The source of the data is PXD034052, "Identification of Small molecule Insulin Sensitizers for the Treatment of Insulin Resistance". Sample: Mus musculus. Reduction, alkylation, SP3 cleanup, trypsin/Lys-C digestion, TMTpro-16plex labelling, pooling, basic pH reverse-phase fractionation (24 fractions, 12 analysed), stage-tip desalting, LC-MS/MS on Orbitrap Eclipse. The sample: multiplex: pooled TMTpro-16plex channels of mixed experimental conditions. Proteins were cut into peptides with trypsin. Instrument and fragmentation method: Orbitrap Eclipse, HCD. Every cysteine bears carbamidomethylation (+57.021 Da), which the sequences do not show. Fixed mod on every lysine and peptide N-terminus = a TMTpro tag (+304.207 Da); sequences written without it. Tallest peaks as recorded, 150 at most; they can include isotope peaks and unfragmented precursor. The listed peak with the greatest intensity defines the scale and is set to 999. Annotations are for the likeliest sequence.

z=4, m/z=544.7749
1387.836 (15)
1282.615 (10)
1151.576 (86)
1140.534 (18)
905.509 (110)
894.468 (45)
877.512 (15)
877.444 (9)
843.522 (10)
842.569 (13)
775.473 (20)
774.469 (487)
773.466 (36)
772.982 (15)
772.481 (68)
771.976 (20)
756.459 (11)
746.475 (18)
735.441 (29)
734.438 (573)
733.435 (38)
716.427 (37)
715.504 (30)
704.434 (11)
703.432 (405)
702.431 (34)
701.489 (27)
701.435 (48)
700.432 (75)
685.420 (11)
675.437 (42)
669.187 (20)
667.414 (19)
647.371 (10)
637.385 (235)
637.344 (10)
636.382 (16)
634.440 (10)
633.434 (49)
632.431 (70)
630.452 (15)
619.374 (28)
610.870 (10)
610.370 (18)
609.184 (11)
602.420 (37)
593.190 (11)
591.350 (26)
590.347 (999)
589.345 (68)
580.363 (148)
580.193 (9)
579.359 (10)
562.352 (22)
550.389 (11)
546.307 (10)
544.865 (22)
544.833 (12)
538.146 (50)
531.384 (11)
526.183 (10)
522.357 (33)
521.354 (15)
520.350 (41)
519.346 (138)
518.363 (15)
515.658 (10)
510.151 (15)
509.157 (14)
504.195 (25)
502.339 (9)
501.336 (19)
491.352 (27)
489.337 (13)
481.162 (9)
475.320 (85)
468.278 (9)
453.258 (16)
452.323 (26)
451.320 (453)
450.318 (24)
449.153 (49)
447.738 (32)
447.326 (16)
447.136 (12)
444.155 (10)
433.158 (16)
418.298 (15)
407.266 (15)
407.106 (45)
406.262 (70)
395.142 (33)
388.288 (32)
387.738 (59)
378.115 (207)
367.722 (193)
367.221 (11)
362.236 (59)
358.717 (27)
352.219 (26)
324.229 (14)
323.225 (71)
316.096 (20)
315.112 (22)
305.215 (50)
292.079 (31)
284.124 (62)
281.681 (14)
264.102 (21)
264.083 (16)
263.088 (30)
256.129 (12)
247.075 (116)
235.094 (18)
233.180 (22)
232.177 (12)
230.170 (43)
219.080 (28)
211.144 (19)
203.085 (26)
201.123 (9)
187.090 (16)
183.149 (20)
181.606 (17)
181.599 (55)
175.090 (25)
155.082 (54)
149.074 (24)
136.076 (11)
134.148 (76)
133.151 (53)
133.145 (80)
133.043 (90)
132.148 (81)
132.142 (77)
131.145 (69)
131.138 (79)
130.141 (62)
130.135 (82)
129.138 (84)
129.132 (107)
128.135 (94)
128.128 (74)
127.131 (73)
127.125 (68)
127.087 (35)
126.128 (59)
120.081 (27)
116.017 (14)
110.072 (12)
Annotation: 590.347 = b3+ | 734.438 = y4+ | 774.469 = b5+ | 451.320 = y1+ | 703.432 = b4+ | 637.385 = y3+ | 378.115 = internal-MMD | 367.722 = y4++ | 580.363 = y2+ | 247.075 = internal-MD | 905.509 = b6+ | 129.132 = reporter ion | 128.135 = reporter ion | 133.043 = Imm-C(cam) | 1151.576 = b8+ | 475.320 = b2+ | 129.138 = reporter ion | 130.135 = reporter ion | 132.148 = reporter ion | 133.145 = reporter ion | 131.138 = reporter ion | 132.142 = reporter ion | 134.148 = reporter ion | 128.128 = reporter ion | 127.131 = reporter ion | 131.145 = reporter ion | 127.125 = reporter ion | 284.124 = internal-PGE | 130.141 = reporter ion | 362.236 = b1+ | 126.128 = reporter ion | 155.082 = internal-PG | 133.151 = reporter ion | 538.146 = internal-MDMC | 305.215 = cleaved tag | 449.153 = internal-AMMD | 407.106 = internal-DMC | 894.468 = y5+ | 675.437 = a4+ | 716.427 = y4-H2O+ | 127.087 = internal-PG-CO | 447.738 = y5++ | 292.079 = internal-MC | 263.088 = internal-MM | 735.441 = y4+ isotope | 219.080 = internal-MD-CO | 619.374 = y3-H2O+ | 358.717 = y4-H2O++ | 591.350 = b3+ isotope | 452.323 = y1+ isotope | 203.085 = internal-AM | 175.090 = internal-AM-CO | 562.352 = a3+ | 315.112 = internal-CPG | 775.473 = b5+ isotope | 1140.534 = y7+ | 746.475 = a5+ | 235.094 = internal-MM-CO | 264.083 = internal-MC-CO | 447.326 = a2+ | 877.512 = a6+ | 281.681 = y2-H2O++ | 509.157 = internal-MMDM | 704.434 = b4+ isotope | 756.459 = b5-H2O+ | 685.420 = b4-H2O+ | 1282.615 = b9+ | 444.155 = internal-CPGE | 877.444 = y5-NH3+
Match: GLDIAMMDMCPGEK
Chance of being right: 0.99
Competing matches: none close
Molecular formula: C79[13C]14H156N18[15N]4O28S4 | Precursor mass error: +0.5 ppm | Intensity explained: 76% | Protein match: Peptidyl-prolyl cis-trans isomerase FKBP7 (Fkbp7, O54998) | Residues: 91-104 | Organism: Mus musculus | Measured neutral mass: 2175.070 Da | Residues whose order the peaks leave open: none